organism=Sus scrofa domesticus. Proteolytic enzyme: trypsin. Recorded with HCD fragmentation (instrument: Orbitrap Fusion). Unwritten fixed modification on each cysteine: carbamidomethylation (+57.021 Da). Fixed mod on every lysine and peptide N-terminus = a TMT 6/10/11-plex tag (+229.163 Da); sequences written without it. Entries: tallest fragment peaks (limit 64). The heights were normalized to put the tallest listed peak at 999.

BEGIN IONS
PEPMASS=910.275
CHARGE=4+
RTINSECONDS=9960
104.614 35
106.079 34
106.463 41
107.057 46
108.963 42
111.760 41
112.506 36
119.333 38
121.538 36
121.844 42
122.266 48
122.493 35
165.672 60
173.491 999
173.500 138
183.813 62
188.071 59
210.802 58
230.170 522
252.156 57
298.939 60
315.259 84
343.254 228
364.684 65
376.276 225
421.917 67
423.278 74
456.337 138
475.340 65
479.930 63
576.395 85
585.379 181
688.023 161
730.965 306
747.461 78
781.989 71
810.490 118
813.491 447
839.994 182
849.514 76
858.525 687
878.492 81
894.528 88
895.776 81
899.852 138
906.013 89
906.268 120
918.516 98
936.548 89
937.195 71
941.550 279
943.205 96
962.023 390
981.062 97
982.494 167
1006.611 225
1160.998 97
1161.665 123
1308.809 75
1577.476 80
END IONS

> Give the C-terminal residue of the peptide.
Lysine [K].

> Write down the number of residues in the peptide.
It contains 25 residues.

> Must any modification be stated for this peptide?
No.

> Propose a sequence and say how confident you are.
LLELDQPPKADEDPGTPKPVSFTVK (very high)

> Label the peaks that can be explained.
230.170 [tag ion]; 315.259 [a1]; 343.254 [b1]; 376.276 [y1]; 456.337 [b2]; 475.340 [y2]; 576.395 [y3]; 585.379 [b3]; 730.965 [y9++]; 810.490 [y5]; 813.491 [b5]; 839.994 [b11++]; 849.514 [y12-H2O++]; 858.525 [y12++]; 899.852 [y19+++]; 906.013 [precursor-NH3++++]; 906.268 [precursor-NH3++++ iso1]; 941.550 [b6]; 962.023 [b13++]; 1006.611 [y7]

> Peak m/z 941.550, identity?
At m/z 941.550: b6, corresponding to the first 6 residues (LLELDQ), charge 1+.

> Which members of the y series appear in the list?
y1, y2, y3, y5, y7, y9, y12 and y19.